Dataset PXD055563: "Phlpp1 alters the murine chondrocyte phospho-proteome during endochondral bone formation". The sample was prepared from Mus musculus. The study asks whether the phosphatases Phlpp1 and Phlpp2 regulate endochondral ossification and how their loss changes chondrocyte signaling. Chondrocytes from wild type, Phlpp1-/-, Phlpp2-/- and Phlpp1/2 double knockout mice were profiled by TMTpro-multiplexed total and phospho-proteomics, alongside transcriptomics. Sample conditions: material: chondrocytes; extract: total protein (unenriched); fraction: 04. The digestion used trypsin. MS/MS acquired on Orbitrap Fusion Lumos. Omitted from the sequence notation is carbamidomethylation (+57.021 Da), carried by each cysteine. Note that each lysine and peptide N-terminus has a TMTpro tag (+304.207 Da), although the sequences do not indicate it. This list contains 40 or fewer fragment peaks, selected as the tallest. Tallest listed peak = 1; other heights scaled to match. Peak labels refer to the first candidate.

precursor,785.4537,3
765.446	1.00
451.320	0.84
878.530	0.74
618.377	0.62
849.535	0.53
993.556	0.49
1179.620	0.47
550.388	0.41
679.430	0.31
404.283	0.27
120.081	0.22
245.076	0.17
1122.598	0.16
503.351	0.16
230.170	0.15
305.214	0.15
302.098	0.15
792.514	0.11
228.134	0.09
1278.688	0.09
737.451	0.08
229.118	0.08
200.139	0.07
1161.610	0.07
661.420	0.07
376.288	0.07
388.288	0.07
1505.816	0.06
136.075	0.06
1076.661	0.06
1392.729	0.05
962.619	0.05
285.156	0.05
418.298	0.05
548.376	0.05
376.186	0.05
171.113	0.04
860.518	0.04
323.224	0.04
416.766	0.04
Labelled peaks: 451.320 is y_1; 550.388 is y_2; 679.430 is y_3; 792.514 is y_4; 849.535 is y_5; 962.619 is y_6; 1076.661 is y_7; 404.283 is b_1; 503.351 is b_2; 618.377 is b_3; 765.446 is b_4; 878.530 is b_5; 993.556 is b_6; 1122.598 is b_7; 1179.620 is b_8; 1278.688 is b_9; 1392.729 is b_10; 1505.816 is b_11; 661.420 is y_3-18; 860.518 is b_5-18; 1161.610 is b_8-18; 376.288 is a_1; 737.451 is a_4; 171.113 is int IG; 200.139 is int NI-28; 228.134 is int NI; 229.118 is int ID; 245.076 is int DE; 285.156 is int NIG; 302.098 is int DEG; 376.186 is int DFI; 120.081 is immonium F; 305.214 is tag ion
Assignment: VVDFIDEGVNIGLEVK, 0.99
PTMs: only the fixed ones
Theoretical neutral mass: 2353.3390 Da
Matched intensity: 94%
Bonds covered: 15 of 15
Protein: Serine hydroxymethyltransferase, mitochondrial (Shmt2, Q9CZN7)
Position in protein: 444-459
Organism: Mus musculus